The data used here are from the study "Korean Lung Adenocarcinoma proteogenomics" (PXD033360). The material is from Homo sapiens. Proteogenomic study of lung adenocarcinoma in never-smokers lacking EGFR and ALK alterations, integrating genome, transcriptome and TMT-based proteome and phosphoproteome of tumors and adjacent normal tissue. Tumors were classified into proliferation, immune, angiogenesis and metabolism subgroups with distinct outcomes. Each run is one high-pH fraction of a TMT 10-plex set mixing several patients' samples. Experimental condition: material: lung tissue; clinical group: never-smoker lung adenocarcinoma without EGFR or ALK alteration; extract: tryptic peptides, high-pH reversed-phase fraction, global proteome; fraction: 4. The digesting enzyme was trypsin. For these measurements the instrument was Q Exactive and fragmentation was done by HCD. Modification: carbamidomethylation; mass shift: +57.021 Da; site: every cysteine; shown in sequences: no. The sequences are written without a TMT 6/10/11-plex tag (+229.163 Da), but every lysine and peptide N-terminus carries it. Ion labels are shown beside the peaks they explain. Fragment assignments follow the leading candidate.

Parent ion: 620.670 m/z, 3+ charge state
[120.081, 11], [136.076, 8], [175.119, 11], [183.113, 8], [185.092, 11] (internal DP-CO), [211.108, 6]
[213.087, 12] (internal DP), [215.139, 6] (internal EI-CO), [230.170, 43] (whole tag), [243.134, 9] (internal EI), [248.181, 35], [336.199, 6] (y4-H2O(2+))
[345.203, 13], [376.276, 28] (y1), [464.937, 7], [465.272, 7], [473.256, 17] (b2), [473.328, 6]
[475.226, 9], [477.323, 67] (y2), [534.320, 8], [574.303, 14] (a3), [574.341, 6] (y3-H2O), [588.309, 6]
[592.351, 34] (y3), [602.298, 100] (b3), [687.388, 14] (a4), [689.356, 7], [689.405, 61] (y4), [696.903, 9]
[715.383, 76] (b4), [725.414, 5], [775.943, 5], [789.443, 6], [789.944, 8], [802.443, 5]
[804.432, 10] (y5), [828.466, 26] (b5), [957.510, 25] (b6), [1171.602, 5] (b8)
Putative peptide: DQEIIEVDPDTK
Estimated probability: 0.99
PTMs: only the fixed ones | Bond coverage: 10 of 11 | Observed mass: 1858.988 Da | Specificity: one end was not made by the enzyme | Order not fixed by the main ion series: D1-Q2